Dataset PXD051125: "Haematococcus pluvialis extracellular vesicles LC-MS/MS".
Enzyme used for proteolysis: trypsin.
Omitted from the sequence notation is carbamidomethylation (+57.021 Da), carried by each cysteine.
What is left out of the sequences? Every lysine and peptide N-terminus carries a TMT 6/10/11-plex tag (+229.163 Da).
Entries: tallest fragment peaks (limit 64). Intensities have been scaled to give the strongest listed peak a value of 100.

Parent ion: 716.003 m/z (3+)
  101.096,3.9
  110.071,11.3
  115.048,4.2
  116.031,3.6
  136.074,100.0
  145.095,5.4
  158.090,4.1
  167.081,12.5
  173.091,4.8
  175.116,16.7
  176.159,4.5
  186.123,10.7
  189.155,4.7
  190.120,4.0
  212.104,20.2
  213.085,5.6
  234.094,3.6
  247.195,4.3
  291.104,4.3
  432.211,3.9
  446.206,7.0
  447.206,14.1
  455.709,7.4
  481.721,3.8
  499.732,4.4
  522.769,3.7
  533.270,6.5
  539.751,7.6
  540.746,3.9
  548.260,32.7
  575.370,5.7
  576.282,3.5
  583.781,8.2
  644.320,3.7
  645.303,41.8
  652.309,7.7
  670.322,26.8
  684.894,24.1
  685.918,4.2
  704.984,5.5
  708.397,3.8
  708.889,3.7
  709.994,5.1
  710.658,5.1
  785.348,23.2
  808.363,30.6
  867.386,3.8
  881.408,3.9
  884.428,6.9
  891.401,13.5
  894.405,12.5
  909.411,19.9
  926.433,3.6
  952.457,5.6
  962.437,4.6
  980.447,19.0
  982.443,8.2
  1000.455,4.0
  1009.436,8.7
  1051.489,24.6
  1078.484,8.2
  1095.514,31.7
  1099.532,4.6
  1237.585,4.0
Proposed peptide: QGDDYTAAPNVDHTQER - almost certain, 99%
PTMs: only the fixed ones
Chemical formula: C86[13C]4H137N26[15N]O34
Calculated mass: 2144.9926 Da
Intensity explained: 70%
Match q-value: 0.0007
Source protein: 1,4-alpha-D-glucan glucanohydrolase (HaLaN_22402, A0A699ZPH1)
Precursor neutral mass: 2144.987 Da
Ion assignments:
  101.096,3.9 <n/a>
  110.071,11.3 <immonium H>
  115.048,4.2 <n/a>
  116.031,3.6 <n/a>
  136.074,100.0 <immonium Y>
  145.095,5.4 <int. TA-28>
  158.090,4.1 <y1-17>
  167.081,12.5 <n/a>
  173.091,4.8 <int. TA>
  175.116,16.7 <y1>
  176.159,4.5 <n/a>
  186.123,10.7 <n/a>
  189.155,4.7 <n/a>
  190.120,4.0 <n/a>
  212.104,20.2 <int. PN>
  213.085,5.6 <n/a>
  234.094,3.6 <n/a>
  247.195,4.3 <n/a>
  291.104,4.3 <n/a>
  432.211,3.9 <n/a>
  446.206,7.0 <n/a>
  447.206,14.1 <n/a>
  455.709,7.4 <n/a>
  481.721,3.8 <n/a>
  499.732,4.4 <y8^2+>
  522.769,3.7 <n/a>
  533.270,6.5 <y4>
  539.751,7.6 <y9-17^2+>
  540.746,3.9 <n/a>
  548.260,32.7 <y9^2+>
  575.370,5.7 <n/a>
  576.282,3.5 <n/a>
  583.781,8.2 <y10^2+>
  644.320,3.7 <n/a>
  645.303,41.8 <b4>
  652.309,7.7 <y5-18>
  670.322,26.8 <y5>
  684.894,24.1 <n/a>
  685.918,4.2 <n/a>
  704.984,5.5 <n/a>
  708.397,3.8 <n/a>
  708.889,3.7 <n/a>
  709.994,5.1 <prec-18^3+>
  710.658,5.1 <n/a>
  785.348,23.2 <y6>
  808.363,30.6 <b5>
  867.386,3.8 <y7-17>
  881.408,3.9 <n/a>
  884.428,6.9 <y7>
  891.401,13.5 <b6-18>
  894.405,12.5 <n/a>
  909.411,19.9 <b6>
  926.433,3.6 <n/a>
  952.457,5.6 <a7>
  962.437,4.6 <b7-18>
  980.447,19.0 <b7>
  982.443,8.2 <n/a>
  1000.455,4.0 <n/a>
  1009.436,8.7 <n/a>
  1051.489,24.6 <b8>
  1078.484,8.2 <y9-17>
  1095.514,31.7 <y9>
  1099.532,4.6 <n/a>
  1237.585,4.0 <y11>